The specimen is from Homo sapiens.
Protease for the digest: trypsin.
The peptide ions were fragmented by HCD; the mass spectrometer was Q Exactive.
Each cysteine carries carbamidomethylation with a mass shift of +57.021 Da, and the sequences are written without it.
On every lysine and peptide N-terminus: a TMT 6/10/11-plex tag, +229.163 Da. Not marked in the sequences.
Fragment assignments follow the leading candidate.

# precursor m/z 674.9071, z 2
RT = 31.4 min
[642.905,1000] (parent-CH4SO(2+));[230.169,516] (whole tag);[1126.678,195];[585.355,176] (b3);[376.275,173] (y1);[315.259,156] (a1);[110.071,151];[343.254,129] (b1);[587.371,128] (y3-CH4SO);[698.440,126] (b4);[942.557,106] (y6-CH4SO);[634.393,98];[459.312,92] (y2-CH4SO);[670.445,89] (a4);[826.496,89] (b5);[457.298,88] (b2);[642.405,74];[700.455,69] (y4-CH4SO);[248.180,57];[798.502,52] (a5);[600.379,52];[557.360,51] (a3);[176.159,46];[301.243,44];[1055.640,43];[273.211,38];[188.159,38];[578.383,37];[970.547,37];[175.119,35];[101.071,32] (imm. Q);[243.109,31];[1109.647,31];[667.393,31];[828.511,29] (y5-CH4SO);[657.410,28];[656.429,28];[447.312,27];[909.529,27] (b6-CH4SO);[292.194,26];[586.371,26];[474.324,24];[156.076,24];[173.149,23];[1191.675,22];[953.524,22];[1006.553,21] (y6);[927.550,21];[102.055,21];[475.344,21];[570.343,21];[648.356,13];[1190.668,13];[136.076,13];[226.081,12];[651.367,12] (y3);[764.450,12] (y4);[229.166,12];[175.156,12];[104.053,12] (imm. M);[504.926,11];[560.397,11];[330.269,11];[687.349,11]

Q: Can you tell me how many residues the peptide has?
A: The peptide has 7 residues.

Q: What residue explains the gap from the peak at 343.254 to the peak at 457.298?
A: Gap: 114.044 | Match: asparagine (N) | Residue mass: 114.043

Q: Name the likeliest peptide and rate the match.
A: INQIQM[+15.9949]K
ID confidence: 0.99

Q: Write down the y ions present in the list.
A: y1, y3, y4 and y6.